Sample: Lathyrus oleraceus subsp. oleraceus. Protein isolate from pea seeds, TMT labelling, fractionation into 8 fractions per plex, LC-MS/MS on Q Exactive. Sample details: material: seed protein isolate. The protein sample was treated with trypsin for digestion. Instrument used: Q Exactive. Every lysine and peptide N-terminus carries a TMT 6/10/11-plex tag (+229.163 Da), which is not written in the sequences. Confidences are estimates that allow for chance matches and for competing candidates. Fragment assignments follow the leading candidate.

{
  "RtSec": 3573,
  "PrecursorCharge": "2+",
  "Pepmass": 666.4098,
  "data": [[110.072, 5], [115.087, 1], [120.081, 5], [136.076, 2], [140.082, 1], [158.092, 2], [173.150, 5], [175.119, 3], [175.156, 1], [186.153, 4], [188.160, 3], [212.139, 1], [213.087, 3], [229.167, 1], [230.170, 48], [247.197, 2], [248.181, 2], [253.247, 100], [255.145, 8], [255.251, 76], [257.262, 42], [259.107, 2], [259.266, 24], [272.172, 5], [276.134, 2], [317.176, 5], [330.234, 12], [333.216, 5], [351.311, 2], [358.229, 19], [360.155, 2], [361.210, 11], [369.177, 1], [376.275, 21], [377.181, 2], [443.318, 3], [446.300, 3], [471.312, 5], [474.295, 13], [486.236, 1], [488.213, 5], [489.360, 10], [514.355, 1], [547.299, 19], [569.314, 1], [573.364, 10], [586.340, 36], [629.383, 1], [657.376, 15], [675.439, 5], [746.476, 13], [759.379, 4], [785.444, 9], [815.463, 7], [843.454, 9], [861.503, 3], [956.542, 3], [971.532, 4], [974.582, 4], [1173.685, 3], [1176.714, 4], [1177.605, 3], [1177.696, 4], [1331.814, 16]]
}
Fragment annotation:
m/z 376.275: y1
m/z 489.360: y2
m/z 675.439: y3
m/z 746.476: y4
m/z 861.503: y5
m/z 974.582: y6
m/z 358.229: b1
m/z 471.312: b2
m/z 586.340: b3
m/z 657.376: b4
m/z 843.454: b5
m/z 956.542: b6
m/z 569.314: b3-NH3
m/z 330.234: a1
m/z 443.318: a2
m/z 629.383: a4
m/z 815.463: a5
m/z 1331.814: p
m/z 486.236: internal LDAW
m/z 230.170: intact tag
Call: QLDAWLK
Estimated probability: 0.99
Mods: only the fixed ones; Precursor mass error: +2.7 ppm; Share of listed intensity explained: 36%; Bond coverage: 6 of 6; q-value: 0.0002; Organism: Pisum sativum; Measured neutral mass: 1330.805 Da; Order not shown by the fragments: none
Likely interfering peptide: MIVPDFQPR, charge 2, m/z 666.37; its peaks: y1 175.119, y2 272.172, b2 474.295, y4 547.299, b3 573.364, y6 759.379, b5 785.444, y8 971.532